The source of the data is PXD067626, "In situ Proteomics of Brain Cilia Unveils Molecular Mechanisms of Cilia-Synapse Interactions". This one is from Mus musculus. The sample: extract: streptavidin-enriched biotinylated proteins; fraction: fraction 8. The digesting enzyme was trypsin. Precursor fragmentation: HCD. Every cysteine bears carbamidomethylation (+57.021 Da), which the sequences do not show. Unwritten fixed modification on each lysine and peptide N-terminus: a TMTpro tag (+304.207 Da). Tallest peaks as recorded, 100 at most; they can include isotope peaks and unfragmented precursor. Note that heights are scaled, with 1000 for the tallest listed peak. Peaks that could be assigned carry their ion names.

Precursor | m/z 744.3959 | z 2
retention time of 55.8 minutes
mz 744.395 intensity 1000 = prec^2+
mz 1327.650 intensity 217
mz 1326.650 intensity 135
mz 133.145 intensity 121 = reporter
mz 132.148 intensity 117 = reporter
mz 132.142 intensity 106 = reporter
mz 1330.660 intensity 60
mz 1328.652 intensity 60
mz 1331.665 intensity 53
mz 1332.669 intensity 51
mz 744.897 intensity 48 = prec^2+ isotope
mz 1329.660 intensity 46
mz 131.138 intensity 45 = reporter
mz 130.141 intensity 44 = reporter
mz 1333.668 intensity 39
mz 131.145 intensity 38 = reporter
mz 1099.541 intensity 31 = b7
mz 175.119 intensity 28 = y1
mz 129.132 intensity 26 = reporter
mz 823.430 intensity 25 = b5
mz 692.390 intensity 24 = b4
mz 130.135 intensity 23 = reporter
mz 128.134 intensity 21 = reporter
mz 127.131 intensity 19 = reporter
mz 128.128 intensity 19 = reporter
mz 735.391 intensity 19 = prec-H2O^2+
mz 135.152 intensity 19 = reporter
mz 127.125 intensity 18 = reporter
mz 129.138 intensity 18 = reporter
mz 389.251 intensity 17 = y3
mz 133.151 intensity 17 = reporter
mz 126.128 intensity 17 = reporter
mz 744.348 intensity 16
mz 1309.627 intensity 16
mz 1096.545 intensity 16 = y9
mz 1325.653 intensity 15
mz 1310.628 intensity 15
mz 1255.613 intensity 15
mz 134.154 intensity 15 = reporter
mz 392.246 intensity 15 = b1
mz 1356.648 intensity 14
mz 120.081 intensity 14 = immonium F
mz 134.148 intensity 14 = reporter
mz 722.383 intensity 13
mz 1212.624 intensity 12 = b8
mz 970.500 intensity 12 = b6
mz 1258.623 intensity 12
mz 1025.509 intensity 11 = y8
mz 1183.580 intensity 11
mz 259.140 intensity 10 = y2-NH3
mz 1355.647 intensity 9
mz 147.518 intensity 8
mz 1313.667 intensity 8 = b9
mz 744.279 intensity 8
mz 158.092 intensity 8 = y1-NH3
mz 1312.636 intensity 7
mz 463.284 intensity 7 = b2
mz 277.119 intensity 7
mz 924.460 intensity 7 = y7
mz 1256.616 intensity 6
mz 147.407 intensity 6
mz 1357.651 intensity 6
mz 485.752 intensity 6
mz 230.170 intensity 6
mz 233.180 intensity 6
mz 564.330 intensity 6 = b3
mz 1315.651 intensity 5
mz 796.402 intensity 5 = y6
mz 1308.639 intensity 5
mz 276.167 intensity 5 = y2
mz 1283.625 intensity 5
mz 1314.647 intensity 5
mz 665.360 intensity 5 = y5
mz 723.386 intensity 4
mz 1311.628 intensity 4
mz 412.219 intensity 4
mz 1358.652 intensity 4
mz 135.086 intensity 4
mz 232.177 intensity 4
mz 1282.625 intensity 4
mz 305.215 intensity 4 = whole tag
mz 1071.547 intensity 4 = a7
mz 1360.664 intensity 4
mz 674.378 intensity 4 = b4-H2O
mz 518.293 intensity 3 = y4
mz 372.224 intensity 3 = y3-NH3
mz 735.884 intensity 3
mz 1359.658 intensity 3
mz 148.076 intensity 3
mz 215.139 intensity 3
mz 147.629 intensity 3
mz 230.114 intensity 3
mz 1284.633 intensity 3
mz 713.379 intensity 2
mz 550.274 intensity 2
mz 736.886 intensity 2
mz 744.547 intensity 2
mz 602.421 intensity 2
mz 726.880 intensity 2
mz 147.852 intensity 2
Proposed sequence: SATQMFELTR, 0.99
Intensity explained: 68% | Bond coverage: 9 of 9